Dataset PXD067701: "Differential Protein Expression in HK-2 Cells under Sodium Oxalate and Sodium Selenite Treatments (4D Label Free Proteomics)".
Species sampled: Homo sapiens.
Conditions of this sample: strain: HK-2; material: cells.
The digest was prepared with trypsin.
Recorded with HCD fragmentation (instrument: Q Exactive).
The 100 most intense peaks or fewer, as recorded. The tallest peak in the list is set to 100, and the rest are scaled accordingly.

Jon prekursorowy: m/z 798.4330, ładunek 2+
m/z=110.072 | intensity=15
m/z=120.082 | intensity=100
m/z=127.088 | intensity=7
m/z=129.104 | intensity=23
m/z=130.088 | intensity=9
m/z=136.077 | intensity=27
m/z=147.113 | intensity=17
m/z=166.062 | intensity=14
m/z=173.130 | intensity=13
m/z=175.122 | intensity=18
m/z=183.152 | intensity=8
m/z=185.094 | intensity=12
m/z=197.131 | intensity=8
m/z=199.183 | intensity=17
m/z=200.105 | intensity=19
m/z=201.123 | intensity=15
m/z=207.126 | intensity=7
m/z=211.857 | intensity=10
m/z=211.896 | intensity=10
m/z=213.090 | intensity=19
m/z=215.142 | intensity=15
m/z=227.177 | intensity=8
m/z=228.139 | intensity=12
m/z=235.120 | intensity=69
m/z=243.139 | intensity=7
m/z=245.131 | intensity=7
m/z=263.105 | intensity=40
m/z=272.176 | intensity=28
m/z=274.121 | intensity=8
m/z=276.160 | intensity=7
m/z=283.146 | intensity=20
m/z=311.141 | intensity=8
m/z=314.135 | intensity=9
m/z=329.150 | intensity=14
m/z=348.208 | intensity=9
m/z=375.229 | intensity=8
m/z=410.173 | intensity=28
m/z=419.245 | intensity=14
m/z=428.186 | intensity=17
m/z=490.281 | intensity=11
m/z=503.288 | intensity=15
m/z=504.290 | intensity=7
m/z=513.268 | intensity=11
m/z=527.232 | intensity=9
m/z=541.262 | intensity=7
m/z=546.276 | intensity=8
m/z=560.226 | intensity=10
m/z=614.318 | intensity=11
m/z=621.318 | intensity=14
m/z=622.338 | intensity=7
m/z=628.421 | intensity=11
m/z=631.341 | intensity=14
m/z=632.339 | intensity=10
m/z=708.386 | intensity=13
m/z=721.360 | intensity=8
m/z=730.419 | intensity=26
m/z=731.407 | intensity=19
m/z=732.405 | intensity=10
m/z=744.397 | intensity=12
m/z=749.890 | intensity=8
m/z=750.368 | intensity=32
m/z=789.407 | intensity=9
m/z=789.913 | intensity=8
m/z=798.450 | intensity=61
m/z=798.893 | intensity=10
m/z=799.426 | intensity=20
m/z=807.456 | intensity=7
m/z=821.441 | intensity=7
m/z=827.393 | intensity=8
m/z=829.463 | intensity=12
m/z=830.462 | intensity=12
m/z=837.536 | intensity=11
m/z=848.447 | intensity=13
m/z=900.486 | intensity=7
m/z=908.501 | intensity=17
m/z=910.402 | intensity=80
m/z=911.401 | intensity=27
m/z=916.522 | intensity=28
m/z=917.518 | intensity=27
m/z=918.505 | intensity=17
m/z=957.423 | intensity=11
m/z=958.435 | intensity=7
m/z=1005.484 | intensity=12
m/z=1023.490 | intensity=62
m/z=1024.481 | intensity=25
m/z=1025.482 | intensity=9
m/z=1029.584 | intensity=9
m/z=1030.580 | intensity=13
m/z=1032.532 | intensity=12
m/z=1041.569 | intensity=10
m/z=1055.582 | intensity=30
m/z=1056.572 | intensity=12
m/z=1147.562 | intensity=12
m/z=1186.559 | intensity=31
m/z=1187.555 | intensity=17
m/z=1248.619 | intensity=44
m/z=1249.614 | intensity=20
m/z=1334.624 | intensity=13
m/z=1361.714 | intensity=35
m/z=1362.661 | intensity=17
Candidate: PDTNIFTVYGLLDK
Confidence: 0.95
Other possibilities: none
Molecular formula: C74H114N16O23; Calculated monoisotopic mass: 1594.8243 Da; Precursor error: +17.0 ppm; Share of listed intensity explained: 22%; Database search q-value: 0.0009; Source protein: Melanotransferrin (MELTF, P08582); Protein positions: 631-644
Peak identities: imm. F at 120.08 | y(9) at 1055.58 | b(4)-H2O at 410.17 | imm. Y at 136.08 | y(1)-H2O at 129.10 | b(2) at 213.09 | y(8) at 908.50 | y(1) at 147.11 | b(4) at 428.19 | y(6) at 708.39 | a(2) at 185.09 | a(5) at 513.27 | y(1)-NH3 at 130.09 | precursor-H2O^2 at 789.41 | b(3) at 314.14 | y(3) at 375.23 | precursor-H2O^2+i at 789.91 | y(13)^2 at 749.89 | b(5) at 541.26 | y(7) at 807.46